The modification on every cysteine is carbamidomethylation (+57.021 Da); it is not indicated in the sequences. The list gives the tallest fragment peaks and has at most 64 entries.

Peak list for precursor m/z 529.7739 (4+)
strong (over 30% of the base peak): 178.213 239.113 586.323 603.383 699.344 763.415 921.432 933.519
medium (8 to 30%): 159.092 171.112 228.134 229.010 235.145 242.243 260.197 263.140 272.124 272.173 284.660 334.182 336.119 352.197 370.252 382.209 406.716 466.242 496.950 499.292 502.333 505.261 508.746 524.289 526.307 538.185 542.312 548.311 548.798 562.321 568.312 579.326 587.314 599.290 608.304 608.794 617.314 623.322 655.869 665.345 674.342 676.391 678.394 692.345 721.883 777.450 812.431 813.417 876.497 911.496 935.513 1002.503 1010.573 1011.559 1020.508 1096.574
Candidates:
  KIQESYGDVYGICTK(gg)LK: secure, 99%
PTMs: a diglycine remnant of ubiquitin on K15; Chemical formula: C93H150N24O30S; Monoisotopic mass: 2115.0670 Da; Error: -0.3 ppm; Matched intensity: 47%; Bond coverage: 11 of 16; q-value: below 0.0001; Protein: Plasma membrane calcium-transporting ATPase 1 (ATP2B1, P20020); Residues: 48-64; Measured neutral mass: 2115.066 Da; Order not fixed by the main ion series: K1-Q3, Y6-D8, L16-K17
Assigned peaks: int(GI) at 171.112 | int(VY-CO) at 235.145 | y(2) at 260.197 | int(VY) at 263.140 | int(GDV) at 272.124 | b(5)-H2O++ at 284.660 | int(YGD) at 336.119 | b(3) at 370.252 | y(5)++ at 382.209 | b(4) at 499.292 | y(3) at 502.333 | y(8)++ at 548.798 | b(5)-H2O at 568.312 | b(5) at 586.323 | y(4) at 603.383 | y(5) at 763.415 | y(6) at 876.497 | b(8) at 921.432 | y(7) at 933.519 | b(9)-H2O at 1002.503 | b(9) at 1020.508 | y(8) at 1096.574

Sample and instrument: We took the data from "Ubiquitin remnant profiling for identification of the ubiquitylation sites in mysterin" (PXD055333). Species of origin: Homo sapiens. Experimental condition: strain: HEK293T; material: cells; genotype: mysterin wild type overexpression; extract: K-ε-GG ubiquitin remnant peptide enrichment. enzyme=trypsin. Mass spectrometer Orbitrap Fusion Lumos, fragmentation HCD.